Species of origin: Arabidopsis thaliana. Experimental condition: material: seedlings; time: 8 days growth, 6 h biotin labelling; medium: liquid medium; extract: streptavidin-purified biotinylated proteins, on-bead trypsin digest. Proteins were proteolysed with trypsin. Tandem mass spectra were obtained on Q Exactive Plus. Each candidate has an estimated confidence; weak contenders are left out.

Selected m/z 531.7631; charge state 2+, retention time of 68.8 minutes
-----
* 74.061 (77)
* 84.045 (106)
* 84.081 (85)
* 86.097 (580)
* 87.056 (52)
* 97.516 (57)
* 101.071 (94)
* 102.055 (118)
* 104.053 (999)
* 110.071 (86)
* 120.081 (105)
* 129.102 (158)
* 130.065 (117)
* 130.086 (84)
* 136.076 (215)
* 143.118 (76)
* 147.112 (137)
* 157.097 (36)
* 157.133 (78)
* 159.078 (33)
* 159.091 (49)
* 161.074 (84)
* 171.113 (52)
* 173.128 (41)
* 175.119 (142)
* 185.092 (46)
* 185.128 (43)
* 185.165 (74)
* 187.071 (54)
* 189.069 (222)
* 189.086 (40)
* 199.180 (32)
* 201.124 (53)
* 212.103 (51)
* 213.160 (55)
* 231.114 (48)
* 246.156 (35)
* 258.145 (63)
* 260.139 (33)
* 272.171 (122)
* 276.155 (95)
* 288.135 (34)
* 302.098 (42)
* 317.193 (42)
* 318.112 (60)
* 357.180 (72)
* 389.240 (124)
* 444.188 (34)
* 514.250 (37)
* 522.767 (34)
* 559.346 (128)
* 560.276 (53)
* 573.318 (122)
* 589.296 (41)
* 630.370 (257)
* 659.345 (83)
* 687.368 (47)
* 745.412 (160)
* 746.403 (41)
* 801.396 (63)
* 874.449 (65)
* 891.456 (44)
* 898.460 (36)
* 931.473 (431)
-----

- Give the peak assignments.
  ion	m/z
y1+	147.11
y2+	276.16
y3+	389.24
y5+	559.35
y7+	745.41
y8+	874.45
y9+	931.47
b2+	189.07
b3+	318.11
y1-H2O+	129.10
y1-NH3+	130.09
y2-H2O+	258.15
a2+	161.07
internal GL-CO	143.12
internal GE-CO	159.08
internal GL	171.11
internal GE	187.07
internal GED	302.10
E-H2O immonium	84.05
K-NH3 immonium	84.08
L/I immonium	86.10
E immonium	102.06
M immonium	104.05

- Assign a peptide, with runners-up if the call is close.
  MGEDAGLLEK
Confidence: 99%
Other possibilities: nothing close

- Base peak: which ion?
  The peak at m/z 104.053 comes from M immonium, that is, the immonium ion of methionine.

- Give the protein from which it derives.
  Uncharacterized protein (AXX17_At3g44550, A0A178V8C7), residues 939 to 948; number of other genes with the same peptide: 5.

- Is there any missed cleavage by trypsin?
  Missed cleavages: none.